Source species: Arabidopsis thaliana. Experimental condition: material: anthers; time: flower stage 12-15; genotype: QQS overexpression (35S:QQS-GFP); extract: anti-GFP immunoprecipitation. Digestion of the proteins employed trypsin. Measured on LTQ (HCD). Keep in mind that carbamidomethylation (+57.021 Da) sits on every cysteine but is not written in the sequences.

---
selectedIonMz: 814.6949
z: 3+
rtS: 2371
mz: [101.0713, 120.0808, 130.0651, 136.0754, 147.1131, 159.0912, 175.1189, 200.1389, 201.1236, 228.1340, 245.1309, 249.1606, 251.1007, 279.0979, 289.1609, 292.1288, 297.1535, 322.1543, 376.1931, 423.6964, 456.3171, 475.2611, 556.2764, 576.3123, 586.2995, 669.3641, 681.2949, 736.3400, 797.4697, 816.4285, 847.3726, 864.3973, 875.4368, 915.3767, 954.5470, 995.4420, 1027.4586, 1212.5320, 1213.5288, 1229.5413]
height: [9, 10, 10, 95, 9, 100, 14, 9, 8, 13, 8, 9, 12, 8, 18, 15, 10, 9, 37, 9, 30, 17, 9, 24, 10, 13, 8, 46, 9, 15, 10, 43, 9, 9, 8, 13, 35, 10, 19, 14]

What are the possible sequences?
VTNPGPNGEEYAWYQCTVSGGR - 0.99

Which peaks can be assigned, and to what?
159.0912,Imm-W
136.0754,Imm-Y
736.3400,y7
864.3973,y8
376.1931,y4
1027.4586,y9
576.3123,y6
1213.5288,y10
289.1609,y3
475.2611,y5
292.1288,int YQ
1229.5413,b12
175.1189,y1
995.4420,b10
847.3726,y8-NH3
297.1535,b3-H2O
423.6964,y8-H2O++
101.0713,Imm-Q
201.1236,b2

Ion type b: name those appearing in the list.
b2, b10 and b12.

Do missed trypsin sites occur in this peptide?
It has none.